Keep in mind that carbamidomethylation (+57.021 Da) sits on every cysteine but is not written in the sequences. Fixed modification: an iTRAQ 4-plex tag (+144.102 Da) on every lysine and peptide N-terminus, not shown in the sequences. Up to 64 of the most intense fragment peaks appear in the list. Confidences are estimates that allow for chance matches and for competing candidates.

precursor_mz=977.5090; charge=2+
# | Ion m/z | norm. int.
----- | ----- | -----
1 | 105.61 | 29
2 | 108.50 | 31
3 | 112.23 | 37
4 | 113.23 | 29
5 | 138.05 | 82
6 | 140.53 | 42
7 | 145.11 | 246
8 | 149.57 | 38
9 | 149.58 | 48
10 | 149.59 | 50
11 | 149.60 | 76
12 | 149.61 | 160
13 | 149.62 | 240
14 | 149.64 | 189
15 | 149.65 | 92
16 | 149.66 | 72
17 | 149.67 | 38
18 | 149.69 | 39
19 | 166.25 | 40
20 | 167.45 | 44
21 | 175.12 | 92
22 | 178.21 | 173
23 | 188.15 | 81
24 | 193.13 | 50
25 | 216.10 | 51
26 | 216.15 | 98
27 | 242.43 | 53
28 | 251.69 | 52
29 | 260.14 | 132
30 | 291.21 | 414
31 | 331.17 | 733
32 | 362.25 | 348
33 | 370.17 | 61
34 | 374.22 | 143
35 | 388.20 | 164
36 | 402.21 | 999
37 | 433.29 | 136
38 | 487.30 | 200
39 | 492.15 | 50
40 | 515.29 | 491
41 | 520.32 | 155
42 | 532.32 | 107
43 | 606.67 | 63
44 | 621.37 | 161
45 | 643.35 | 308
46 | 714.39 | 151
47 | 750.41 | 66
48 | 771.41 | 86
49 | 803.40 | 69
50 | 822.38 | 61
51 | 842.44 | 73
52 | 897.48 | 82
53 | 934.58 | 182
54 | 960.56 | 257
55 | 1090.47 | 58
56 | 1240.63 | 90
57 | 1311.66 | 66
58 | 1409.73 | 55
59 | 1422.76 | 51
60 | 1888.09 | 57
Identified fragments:
- y1, 291.21
- y2, 362.25
- y3, 433.29
- y4, 520.32
- y5, 621.37
- y6, 750.41
- y7, 897.48
- y11, 1240.63
- y12, 1311.66
- b1, 216.15
- b2, 331.17
- b3, 402.21
- b4, 515.29
- b5, 643.35
- b6, 714.39
- b7, 771.41
- b8, 842.44
- a1, 188.15
- a3, 374.22
- a4, 487.30
- int(SQ), 216.10
- whole tag, 145.11
Matches:
- ADALQAGASQFETSAAK	99%
Mods: only the fixed ones
Formula: C78[13C]6H136N22[15N]2O29
Calculated monoisotopic mass: 1953.0047 Da
Matched intensity: 62%
Residues whose order the peaks leave open: S9-Q10

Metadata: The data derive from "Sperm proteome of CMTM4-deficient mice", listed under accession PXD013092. The sample derives from Mus musculus. Conditions of this sample: material: sperm; itraq mix: Cmtm4 knockout and wild type. The enzyme used for digestion was trypsin. Measured on Q Exactive.